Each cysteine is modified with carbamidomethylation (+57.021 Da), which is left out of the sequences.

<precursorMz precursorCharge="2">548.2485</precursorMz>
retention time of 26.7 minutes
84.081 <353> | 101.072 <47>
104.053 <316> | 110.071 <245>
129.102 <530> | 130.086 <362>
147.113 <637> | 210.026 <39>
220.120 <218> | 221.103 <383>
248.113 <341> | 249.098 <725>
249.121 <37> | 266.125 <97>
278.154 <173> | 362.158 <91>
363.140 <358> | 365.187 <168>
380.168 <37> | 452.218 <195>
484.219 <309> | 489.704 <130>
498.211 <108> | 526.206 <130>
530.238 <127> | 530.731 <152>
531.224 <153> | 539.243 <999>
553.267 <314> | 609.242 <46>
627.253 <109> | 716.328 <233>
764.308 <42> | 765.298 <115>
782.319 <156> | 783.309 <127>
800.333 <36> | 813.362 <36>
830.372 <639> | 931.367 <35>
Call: QHNYTSSMK, probability 0.99
PTMs: none
Elemental formula: C45H70N14O16S
Monoisotopic mass: 1094.4815 Da
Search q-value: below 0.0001
Organism: Drosophila melanogaster
Peak labels:
* 147.113 = y1
* 278.154 = y2
* 365.187 = y3
* 452.218 = y4
* 553.267 = y5
* 716.328 = y6
* 830.372 = y7
* 484.219 = y8 2+
* 266.125 = b2
* 380.168 = b3
* 129.102 = y1-H2O
* 130.086 = y1-NH3
* 248.113 = b2-H2O
* 249.098 = b2-NH3
* 362.158 = b3-H2O
* 363.140 = b3-NH3
* 526.206 = b4-NH3
* 627.253 = b5-NH3
* 800.333 = b7-H2O
* 931.367 = b8-H2O
* 101.072 = a1
* 539.243 = precursor-H2O 2+
* 84.081 = imm K-NH3
* 104.053 = imm M
* 110.071 = imm H

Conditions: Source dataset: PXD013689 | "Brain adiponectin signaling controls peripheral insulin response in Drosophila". The biological source of the sample is Drosophila melanogaster. Co-immunoprecipitation mass spectrometry was used to find endogenous interactors of the Drosophila adiponectin receptor (AdipoR). Myc-tagged AdipoR was pulled down with anti-Myc beads from larvae that express it ubiquitously. Wild-type larvae and larvae expressing an unrelated Myc-tagged seven-pass membrane protein (Smo-myc) served as negative controls, and co-expression with human adiponectin served as a positive control, each in triplicate. Sample details: material: whole larvae lysate; extract: anti-Myc immunoprecipitation. The protein sample was treated with trypsin for digestion. Spectrometer: Q Exactive.